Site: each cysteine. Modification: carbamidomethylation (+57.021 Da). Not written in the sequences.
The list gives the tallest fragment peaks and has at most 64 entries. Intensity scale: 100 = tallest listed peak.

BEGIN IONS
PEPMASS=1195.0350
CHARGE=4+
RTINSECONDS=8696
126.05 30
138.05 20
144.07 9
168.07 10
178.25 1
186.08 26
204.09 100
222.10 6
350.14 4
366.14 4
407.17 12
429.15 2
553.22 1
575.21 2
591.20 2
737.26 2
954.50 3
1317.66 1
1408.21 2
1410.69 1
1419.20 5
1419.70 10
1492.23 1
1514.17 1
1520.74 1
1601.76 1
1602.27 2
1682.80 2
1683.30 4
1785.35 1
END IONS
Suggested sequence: unassigned

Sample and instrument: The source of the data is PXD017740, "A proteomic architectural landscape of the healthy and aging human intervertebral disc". Species of origin: Homo sapiens. Protein cleavage by trypsin. Peptides were fragmented with HCD and the spectra were recorded on Orbitrap Fusion Lumos.